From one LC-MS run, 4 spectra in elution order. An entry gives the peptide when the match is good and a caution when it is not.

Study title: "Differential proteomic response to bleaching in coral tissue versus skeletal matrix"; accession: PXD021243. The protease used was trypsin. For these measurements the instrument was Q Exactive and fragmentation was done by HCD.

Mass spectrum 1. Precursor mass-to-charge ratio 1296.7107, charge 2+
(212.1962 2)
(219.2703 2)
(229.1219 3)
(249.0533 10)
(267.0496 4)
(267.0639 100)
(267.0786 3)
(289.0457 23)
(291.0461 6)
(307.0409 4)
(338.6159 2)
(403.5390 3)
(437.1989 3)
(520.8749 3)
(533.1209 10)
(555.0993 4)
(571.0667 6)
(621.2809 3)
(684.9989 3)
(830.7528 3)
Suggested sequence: unknown

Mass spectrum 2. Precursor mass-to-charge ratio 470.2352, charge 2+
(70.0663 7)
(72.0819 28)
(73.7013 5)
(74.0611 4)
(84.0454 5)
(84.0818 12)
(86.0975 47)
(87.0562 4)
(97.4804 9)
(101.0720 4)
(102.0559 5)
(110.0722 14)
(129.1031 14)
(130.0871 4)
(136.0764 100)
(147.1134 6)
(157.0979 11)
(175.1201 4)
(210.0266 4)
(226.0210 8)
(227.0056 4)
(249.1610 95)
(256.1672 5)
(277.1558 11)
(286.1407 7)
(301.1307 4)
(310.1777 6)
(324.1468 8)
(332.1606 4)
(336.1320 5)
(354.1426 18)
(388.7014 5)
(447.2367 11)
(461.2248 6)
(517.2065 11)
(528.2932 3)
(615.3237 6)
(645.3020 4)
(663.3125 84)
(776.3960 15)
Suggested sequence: YISEHYK - 0.40; else YLSEHYK - 0.40
Leucine and isoleucine cannot be told apart here.
Ion assignments for the first candidate: immonium Y 136.08, a(2) 249.16, y(5) 663.31, immonium L/I 86.10, SEH internal 354.14, y(6) 776.40, immonium H 110.07, y(1)-H2O 129.10, immonium K-NH3 84.08, SEHY internal 517.21, b(2) 277.16, y(3) 447.24, parent-H2O²⁺ 461.22, y(1) 147.11, y(2) 310.18, SEH-H2O internal 336.13, immonium E 102.06, immonium E-H2O 84.05, y(6)²⁺ 388.70, y(5)-H2O 645.30, HY internal 301.13, y(1)-NH3 130.09, y(5)²⁺ 332.16

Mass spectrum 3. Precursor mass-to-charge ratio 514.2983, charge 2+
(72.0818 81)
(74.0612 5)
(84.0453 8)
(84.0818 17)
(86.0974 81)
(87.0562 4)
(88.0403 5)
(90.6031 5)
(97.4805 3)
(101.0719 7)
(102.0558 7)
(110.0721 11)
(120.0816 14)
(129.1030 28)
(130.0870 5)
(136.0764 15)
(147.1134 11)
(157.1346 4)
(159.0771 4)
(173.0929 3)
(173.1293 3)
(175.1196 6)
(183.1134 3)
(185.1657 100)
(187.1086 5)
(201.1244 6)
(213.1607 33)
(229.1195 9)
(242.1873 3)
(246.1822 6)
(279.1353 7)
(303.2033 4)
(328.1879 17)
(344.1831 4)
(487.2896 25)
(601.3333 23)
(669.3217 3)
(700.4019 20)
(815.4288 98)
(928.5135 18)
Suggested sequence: VLDVNPSGVK - 0.90
Mods: none; Calculated mass: 1026.5710 Da; Mass error: +10.8 ppm; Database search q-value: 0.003
Ion assignments: a(2) 185.17, y(8) 815.43, immonium L/I 86.10, immonium V 72.08, b(2) 213.16, y(1)-H2O 129.10, y(5) 487.29, y(6) 601.33, y(7) 700.40, y(9) 928.51, immonium K-NH3 84.08, b(3) 328.19, y(1) 147.11, LD internal 229.12, y(2) 246.18, LD-CO internal 201.12, y(1)-NH3 130.09, immonium D 88.04, y(3) 303.20, immonium N 87.06

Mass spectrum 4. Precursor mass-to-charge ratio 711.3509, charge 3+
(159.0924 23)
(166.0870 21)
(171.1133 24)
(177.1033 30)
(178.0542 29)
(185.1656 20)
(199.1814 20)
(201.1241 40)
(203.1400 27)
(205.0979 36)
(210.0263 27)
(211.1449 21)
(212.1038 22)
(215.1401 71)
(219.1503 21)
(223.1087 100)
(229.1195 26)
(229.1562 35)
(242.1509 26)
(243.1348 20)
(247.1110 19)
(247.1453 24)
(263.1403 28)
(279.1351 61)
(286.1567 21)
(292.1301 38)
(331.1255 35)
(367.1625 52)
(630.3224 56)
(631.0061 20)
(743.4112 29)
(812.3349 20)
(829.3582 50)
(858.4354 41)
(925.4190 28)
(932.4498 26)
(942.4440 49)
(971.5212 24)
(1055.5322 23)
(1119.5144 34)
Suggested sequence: unidentified